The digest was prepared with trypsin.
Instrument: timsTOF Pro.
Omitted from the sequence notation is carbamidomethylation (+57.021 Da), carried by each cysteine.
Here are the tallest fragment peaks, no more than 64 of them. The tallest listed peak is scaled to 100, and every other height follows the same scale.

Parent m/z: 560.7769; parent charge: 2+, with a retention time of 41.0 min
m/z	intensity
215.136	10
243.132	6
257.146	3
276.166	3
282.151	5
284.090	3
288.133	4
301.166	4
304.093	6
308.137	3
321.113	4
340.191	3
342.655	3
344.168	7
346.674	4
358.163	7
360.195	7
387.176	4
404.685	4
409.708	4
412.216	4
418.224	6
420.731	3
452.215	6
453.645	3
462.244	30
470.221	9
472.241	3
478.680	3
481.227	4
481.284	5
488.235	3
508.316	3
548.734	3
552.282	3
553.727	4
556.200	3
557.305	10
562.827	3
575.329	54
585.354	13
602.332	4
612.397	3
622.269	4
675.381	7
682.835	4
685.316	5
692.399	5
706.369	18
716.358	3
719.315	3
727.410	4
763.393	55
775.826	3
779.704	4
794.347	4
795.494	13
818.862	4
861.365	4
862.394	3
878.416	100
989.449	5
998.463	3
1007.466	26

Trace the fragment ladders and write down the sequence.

The precursor is at m/z 560.7769, its charge is 2+, and its neutral mass is 1119.539 Da.

Beginning at water plus a proton (19.018), read the y ions from the C-terminus:
y? 462.244: +443.226 = a gap of unknown composition
y? 575.329: +113.085 = L/I
y? 706.369: +131.040 = M
y? 763.393: +57.024 = G
y? 878.416: +115.023 = D
y? 1007.466: +129.050 = E
Delta mass, final y ion to intact peptide (MH+): 113.08 = L/I

For the b series, read from the N-terminus and start from a proton (1.007):
b2 243.132: +242.125 = possibly E + L/I, or K + N
b3 358.163: +115.031 = D

These singly charged ions give only part of the sequence: LEDGML[443.226]. L is written for L/I.

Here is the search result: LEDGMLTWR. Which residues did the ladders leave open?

- TWR: calculated 443.228, observed 443.226
The peptide's calculated mass is 1119.538 Da.

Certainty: confident, 99%
Annotated peaks: 878.416 (y(7)); 763.393 (y(6)); 575.329 (y(4)); 462.244 (y(3)); 1007.466 (y(8)); 706.369 (y(5)); 215.136 (a(2)); 344.168 (y(2)-17); 358.163 (b(3)); 243.132 (b(2)); 989.449 (y(8)-18); 288.133 (int. TW)